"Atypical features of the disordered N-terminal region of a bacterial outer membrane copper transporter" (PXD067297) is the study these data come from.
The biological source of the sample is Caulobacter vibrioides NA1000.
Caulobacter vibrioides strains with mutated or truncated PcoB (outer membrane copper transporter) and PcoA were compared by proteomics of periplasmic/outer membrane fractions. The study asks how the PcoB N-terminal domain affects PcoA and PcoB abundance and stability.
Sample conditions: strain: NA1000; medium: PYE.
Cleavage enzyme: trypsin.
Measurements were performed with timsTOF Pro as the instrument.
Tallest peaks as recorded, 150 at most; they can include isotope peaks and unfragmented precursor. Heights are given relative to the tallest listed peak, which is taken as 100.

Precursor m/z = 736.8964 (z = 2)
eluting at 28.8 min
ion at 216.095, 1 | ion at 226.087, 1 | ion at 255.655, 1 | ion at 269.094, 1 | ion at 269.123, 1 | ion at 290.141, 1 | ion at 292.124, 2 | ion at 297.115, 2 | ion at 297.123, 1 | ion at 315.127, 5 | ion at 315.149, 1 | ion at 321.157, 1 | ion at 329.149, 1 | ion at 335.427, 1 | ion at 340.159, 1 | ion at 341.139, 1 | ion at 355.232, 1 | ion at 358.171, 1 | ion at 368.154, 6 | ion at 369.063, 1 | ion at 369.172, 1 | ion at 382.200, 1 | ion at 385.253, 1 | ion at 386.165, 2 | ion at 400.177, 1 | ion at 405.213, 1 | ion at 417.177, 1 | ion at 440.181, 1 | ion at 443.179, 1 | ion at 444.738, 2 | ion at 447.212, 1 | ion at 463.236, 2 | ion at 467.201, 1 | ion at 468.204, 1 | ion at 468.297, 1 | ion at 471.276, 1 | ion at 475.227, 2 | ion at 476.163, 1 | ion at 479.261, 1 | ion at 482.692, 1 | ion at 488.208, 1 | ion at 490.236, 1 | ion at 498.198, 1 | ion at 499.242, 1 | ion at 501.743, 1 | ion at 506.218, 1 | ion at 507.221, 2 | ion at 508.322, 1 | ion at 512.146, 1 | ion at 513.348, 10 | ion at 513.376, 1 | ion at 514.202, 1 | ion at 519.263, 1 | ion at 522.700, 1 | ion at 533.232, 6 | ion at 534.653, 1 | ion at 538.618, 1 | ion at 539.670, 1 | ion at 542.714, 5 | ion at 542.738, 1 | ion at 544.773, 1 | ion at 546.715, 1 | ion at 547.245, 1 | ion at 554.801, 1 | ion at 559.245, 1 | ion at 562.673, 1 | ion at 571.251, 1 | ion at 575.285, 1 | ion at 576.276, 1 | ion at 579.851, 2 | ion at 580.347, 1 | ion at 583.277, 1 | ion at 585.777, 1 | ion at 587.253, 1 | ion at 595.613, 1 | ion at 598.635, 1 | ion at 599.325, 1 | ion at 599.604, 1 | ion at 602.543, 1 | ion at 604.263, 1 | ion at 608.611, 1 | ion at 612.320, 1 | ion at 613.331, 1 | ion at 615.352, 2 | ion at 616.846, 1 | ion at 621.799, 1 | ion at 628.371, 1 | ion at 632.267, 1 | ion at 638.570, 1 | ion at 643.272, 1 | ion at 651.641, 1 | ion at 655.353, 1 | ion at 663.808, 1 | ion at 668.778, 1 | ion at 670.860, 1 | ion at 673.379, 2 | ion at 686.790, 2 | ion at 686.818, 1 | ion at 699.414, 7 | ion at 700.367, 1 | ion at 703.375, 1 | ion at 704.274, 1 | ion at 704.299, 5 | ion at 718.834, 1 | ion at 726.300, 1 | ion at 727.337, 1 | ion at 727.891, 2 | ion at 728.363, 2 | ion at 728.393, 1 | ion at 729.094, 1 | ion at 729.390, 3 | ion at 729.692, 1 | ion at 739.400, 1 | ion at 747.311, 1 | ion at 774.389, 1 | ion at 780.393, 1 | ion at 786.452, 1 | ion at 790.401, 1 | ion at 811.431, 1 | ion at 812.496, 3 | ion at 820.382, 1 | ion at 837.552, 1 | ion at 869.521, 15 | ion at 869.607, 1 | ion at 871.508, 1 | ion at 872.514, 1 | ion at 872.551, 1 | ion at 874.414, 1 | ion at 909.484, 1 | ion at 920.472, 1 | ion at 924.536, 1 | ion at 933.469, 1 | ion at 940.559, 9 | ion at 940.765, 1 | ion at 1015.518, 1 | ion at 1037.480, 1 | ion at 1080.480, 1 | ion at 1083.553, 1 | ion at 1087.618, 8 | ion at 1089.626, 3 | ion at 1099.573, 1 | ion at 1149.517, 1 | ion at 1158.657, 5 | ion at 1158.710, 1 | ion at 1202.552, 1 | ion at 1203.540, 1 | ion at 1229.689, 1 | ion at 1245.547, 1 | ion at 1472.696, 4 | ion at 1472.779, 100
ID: ENAAFAGLADKPIR
Reliability: 99%
Elemental formula: C65H105N19O20
Precursor error: -0.1 ppm
Share of listed intensity explained: 57%
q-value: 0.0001
Protein match: Methyltransferase (CCNA_01246, A0A0H3C7H4)
Measured neutral mass: 1471.778 Da
Order not shown by the fragments: E1-N2, P12-R14
Annotated peaks: y3 +PIR = 385.253, y4 +K = 513.348, y5 +D = 628.371, y6 +A = 699.414, y7 +L = 812.496, y8 +G = 869.521, y9 +A = 940.559, y10 +F = 1087.618, y11 +A = 1158.657, y12 +A = 1229.689, y12²⁺ = 615.352, b3 +ENA = 315.127, b4 +A = 386.165, b5 +F = 533.232, b6 +A = 604.263, b8 +GL = 774.389, b11²⁺ +ADK = 544.773, b3-H2O = 297.115, b4-H2O = 368.154, b6-NH3 = 587.253, b7-H2O = 643.272, a2 = 216.095, a4 = 358.171, a6 = 576.276, p-H2O²⁺ = 727.891, p = 1472.779, p-H2O²⁺ isotope = 728.393